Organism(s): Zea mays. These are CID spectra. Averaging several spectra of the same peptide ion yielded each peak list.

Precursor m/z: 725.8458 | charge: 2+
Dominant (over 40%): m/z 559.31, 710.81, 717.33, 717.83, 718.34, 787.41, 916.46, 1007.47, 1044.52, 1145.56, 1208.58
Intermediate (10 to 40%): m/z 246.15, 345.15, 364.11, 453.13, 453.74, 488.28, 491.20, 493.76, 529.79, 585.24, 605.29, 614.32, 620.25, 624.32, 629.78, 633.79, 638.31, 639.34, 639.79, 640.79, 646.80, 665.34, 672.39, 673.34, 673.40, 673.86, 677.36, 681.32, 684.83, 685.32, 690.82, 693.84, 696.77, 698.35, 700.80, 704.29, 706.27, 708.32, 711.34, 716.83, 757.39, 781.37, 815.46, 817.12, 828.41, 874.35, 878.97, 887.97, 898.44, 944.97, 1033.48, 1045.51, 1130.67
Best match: ASM(+15.99)TQEDLAELAR (0.99)
Molecular formula: C58H99N17O24S; Monoisotopic mass: 1449.6770 Da; Intensity explained: 44%; Bond coverage: 9 of 12
Interpreted peaks: 246.15 y2 +AR | 488.28 y4 +EL | 559.31 y5 +A | 672.39 y6 +L | 787.41 y7 +D | 916.46 y8 +E | 1044.52 y9 +Q | 1145.56 y10 +T | 646.80 y11++ +M(+15.99) | 898.44 y8-H2O | 681.32 y12-H2O++ | 874.35 b8-H2O | 693.84 parent-CH4SO++ | 716.83 parent-H2O++ | 717.33 parent-NH3++ | 673.40 y6 M+1 | 717.83 parent-NH3++ M+1 | 718.34 parent-NH3++ M+2